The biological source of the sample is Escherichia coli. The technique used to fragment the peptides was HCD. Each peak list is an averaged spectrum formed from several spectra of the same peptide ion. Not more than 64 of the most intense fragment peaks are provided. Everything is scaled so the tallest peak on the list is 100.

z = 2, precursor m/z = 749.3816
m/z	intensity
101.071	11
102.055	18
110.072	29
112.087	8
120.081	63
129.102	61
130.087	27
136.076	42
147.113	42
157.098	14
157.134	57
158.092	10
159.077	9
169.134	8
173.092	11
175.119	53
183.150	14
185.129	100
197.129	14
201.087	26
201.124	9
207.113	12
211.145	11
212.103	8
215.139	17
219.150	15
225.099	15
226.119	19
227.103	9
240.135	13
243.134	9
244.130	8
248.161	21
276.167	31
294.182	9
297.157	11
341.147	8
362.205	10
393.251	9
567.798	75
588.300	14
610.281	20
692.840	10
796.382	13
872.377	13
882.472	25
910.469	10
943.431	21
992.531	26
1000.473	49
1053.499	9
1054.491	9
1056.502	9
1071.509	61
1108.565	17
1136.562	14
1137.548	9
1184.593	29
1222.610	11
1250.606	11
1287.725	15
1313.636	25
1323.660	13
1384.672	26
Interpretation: IAELAGFSVPENTK with a sodium ion in place of a proton (+21.982 Da); the site is not settled - secure
Protein match: Bifunctional aldehyde-alcohol dehydrogenase AdhE (adhE, P0A9Q7); Location: 304-317
Peak identities: 147.113 -> y1 +K, 248.161 -> y2 +T, 362.205 -> y3 +N, 610.281 -> y5 +PE[+21.9819], 796.382 -> y7 +SV, 1000.473 -> y9 +GF, 1071.509 -> y10 +A, 1184.593 -> y11 +L, 1313.636 -> y12 +E, 1384.672 -> y13 +A, 692.840 -> y13(2+), 185.129 -> b2 +IA, 1136.562 -> b11, 1250.606 -> b12 +N, 129.102 -> y1-H2O, 130.087 -> y1-NH3, 1053.499 -> y10-H2O, 1054.491 -> y10-NH3, 157.134 -> a2, 1108.565 -> a11, 1222.610 -> a12, 169.134 -> VP-CO internal, 173.092 -> AE-CO internal, 197.129 -> VP internal, 201.087 -> AE internal, 215.139 -> EL-CO internal, 243.134 -> EL internal, 102.055 -> imm E, 120.081 -> imm F, 1137.548 -> b11 isotope